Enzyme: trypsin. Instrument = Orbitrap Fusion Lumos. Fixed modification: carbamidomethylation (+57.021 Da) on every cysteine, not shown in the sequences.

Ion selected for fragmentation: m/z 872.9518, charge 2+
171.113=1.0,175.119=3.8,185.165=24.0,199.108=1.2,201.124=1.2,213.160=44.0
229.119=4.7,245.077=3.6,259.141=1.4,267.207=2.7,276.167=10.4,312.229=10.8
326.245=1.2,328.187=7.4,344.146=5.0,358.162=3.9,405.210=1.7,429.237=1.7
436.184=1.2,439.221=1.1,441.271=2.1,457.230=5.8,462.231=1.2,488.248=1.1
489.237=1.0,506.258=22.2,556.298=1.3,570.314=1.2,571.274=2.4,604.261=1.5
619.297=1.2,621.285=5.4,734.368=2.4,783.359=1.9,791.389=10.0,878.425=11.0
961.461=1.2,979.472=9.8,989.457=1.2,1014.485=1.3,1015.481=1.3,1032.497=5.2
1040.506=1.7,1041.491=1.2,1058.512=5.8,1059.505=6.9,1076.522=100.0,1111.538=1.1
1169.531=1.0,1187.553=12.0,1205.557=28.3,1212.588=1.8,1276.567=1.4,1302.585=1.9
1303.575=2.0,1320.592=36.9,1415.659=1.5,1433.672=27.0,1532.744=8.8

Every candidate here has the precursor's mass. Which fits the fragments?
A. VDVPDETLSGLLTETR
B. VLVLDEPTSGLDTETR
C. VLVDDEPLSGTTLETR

Option B: VLVLDEPTSGLDTETR. Count the b and y ions that match: 4 for A, 16 for B and 7 for C.

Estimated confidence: 0.99
Fragment matches: 1076.52 [y10], 213.16 [b2], 1320.59 [y12], 1205.56 [y11], 1433.67 [y13], 185.17 [a2], 506.26 [y4], 1187.55 [y11-H2O], 878.43 [y8], 312.23 [b3], 276.17 [y2], 791.39 [y7], 979.47 [y9], 1532.74 [y14], 328.19 [internal VLD], 1059.51 [y10-NH3], 1058.51 [y10-H2O], 457.23 [internal VLDE], 621.29 [y5], 229.12 [internal LD], 358.16 [internal LDE], 175.12 [y1], 245.08 [internal DE], 734.37 [y6], 571.27 [internal PTSGLD], 441.27 [internal LVLD], 1303.58 [y12-NH3], 1302.59 [y12-H2O], 405.21 [y3], 604.26 [y5-NH3], 1415.66 [y13-H2O], 259.14 [y2-NH3], 326.25 [internal LVL], 961.46 [y9-H2O], 201.12 [internal LD-CO], 199.11 [internal PT], 488.25 [y4-H2O], 171.11 [internal GL]